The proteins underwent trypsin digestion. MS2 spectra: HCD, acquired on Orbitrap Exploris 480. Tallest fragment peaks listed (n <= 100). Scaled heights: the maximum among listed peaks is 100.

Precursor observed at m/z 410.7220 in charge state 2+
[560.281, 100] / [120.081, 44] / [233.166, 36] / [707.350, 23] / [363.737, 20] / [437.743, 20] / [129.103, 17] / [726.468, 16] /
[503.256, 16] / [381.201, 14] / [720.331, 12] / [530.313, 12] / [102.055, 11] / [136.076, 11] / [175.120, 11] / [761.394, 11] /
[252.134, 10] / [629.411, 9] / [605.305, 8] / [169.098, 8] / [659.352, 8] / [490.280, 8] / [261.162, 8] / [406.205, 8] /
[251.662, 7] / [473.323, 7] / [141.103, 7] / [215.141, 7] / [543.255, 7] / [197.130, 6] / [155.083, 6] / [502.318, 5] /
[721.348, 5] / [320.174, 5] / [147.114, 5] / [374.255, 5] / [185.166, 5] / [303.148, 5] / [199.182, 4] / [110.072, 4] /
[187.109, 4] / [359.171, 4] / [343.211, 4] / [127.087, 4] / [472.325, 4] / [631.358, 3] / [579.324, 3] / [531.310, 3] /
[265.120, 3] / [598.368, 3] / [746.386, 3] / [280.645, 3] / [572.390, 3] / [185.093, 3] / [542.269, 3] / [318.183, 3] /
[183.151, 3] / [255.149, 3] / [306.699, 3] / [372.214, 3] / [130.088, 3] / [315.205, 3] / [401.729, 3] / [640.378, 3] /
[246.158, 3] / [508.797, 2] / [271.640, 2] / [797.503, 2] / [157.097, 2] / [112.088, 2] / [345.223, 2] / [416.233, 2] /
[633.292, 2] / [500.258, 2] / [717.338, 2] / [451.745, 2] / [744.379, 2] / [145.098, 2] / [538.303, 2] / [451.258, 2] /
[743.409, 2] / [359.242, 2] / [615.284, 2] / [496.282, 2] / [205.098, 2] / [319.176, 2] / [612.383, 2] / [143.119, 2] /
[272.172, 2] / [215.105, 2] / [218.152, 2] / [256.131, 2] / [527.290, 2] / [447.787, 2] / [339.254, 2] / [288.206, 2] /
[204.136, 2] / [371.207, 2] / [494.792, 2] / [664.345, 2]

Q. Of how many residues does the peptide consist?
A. Length: 8 residues.

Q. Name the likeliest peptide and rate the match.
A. LFGPSGSR [confident]

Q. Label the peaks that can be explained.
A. 112.088: immonium R-NH3, 120.081: immonium F, 127.087: int(GP-CO), 155.083: int(GP), 157.097: int(PS-CO), 175.120: y1, 185.093: int(PS), 205.098: int(FG), 233.166: a2, 252.134: y5 2+, 261.162: b2, 271.640: y6-H2O 2+, 280.645: y6 2+, 318.183: b3, 319.176: y3, 406.205: y4, 503.256: y5, 542.269: y6-H2O, 543.255: y6-NH3, 560.281: y6, 707.350: y7